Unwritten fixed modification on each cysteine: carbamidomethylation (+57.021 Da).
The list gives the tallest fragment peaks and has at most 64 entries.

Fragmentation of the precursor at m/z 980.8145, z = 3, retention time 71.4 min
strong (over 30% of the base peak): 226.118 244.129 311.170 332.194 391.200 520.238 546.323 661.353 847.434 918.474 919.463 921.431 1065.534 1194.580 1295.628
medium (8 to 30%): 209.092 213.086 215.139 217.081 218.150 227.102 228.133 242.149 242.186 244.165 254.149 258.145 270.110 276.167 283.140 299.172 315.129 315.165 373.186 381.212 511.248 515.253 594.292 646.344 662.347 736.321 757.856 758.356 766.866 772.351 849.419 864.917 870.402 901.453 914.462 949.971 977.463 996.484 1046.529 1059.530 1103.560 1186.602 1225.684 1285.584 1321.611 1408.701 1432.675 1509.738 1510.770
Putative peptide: DKFESEGKPVNAETITEFAWDTLNAK
Assignment confidence: 0.99
PTMs: none
Theoretical neutral mass: 2939.4189 Da
Precursor mass error: +0.9 ppm
Matched intensity: 72%
Protein match: Citrate synthase (PHATRDRAFT_30145, B7G9P5)
Residues: 322-347
Species: Phaeodactylum tricornutum
Precursor neutral mass: 2939.422 Da
Stretches of unproven order: D1-K2, S5-E6, G7-K8, P9-E13, T22-L23, A25-K26
Assignments:
internal-TI: 215.139
internal-ES: 217.081
y2: 218.150
b2-H2O: 226.118
b2-NH3: 227.102
internal-LN: 228.133
b2: 244.129
internal-LNA: 299.172
internal-PVN: 311.170
internal-NAE: 315.129
y3-NH3: 315.165
y3: 332.194
b3-H2O: 373.186
b3: 391.200
internal-PVNAE: 511.248
b4: 520.238
y5: 546.323
y6: 661.353
b6: 736.321
b14-H2O(2+): 757.856
b14-NH3(2+): 758.356
b14(2+): 766.866
y7: 847.434
b16-H2O(2+): 864.917
y8-NH3: 901.453
y8: 918.474
b8: 921.431
y9: 1065.534
y10: 1194.580
y11: 1295.628
y12: 1408.701
y13: 1509.738

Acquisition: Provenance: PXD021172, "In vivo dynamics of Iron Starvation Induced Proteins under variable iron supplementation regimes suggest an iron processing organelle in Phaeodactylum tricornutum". The analysed material came from Phaeodactylum tricornutum. Proteins were subjected to digestion with trypsin. The instrument was Q Exactive Plus.